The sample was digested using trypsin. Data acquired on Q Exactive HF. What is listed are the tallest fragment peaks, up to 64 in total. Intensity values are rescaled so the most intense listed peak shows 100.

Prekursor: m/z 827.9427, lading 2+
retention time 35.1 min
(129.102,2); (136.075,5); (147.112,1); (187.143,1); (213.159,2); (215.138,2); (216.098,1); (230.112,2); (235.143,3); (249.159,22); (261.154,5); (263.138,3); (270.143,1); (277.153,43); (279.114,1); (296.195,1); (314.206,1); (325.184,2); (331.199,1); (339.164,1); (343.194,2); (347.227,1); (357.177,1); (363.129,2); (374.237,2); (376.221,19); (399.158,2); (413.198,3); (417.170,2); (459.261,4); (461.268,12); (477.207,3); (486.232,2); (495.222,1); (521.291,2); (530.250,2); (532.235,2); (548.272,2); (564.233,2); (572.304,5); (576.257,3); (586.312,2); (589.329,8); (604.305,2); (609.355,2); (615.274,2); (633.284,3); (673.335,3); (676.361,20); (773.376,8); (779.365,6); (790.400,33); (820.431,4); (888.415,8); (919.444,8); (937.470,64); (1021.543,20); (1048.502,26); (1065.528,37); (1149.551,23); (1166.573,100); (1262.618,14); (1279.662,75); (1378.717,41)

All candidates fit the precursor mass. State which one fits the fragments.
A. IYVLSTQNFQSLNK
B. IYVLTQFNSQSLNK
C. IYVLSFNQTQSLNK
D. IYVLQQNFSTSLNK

The answer is B. Ion matches (b and y): 10 for A, 14 for B, 10 for C and 9 for D.

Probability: 99%
Explained peaks: 147.11 = y1; 261.15 = y2; 374.24 = y3; 461.27 = y4; 589.33 = y5; 676.36 = y6; 790.40 = y7; 937.47 = y8; 1065.53 = y9; 1166.57 = y10; 1279.66 = y11; 1378.72 = y12; 277.15 = b2; 376.22 = b3; 129.10 = y1-H2O; 572.30 = y5-NH3; 773.38 = y7-NH3; 1048.50 = y9-NH3; 1149.55 = y10-NH3; 249.16 = a2; 187.14 = int LT-CO; 213.16 = int VL; 215.14 = int LT; 216.10 = int SQ; 230.11 = int TQ; 235.14 = int YV-CO; 263.14 = int YV; 296.20 = int VLT-H2O; 314.21 = int VLT; 325.18 = int LTQ-H2O; 343.19 = int LTQ; 417.17 = int NSQS; 477.21 = int QFNS; 136.08 = imm Y
Further peaks fit a co-eluting peptide: TPASFEPSIDYVVTK (2+, m/z 827.42): 270.14 = b3; 347.23 = y3; 357.18 = b4; 609.36 = y5; 633.28 = b6